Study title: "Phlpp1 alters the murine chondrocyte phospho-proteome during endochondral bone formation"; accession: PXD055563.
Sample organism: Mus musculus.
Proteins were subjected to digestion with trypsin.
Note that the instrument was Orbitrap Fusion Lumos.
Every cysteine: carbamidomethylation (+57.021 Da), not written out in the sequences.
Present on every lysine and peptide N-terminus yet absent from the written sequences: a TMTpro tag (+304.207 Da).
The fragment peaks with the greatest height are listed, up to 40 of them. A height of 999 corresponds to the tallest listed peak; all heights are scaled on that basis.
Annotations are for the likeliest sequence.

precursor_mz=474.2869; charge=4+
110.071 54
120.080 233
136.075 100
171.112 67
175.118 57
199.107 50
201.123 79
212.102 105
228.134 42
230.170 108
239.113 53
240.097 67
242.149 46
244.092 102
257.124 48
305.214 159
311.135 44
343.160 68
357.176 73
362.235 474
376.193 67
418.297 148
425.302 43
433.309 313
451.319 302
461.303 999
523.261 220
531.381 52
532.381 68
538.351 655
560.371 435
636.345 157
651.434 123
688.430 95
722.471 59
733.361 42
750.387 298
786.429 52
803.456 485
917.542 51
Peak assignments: 451.319 y(1)+, 538.351 y(2)+, 651.434 y(3)+, 722.471 y(4)+, 362.235 b(1)+, 461.303 b(2)+, 560.371 b(3)+, 688.430 b(4)+, 803.456 b(5)+, 786.429 b(5)-NH3+, 433.309 a(2)+, 532.381 a(3)+, 201.123 int IS, 228.134 int VQ, 242.149 int LQ, 244.092 int QD, 257.124 int QQ, 343.160 int VQD, 357.176 int QDL, 305.214 intact tag
Peptide call: GVVQDLQQAISK
Chance of being right: 99%
Formula: C71[13C]14H146N18[15N]4O25 | Calculated monoisotopic mass: 1893.1181 Da | Error: +0.2 ppm | Explained intensity: 70% | Bond coverage: 9 of 11 | From protein: Elongation factor 1-delta (Eef1d, P57776) | Order not fixed by the main ion series: L6-Q8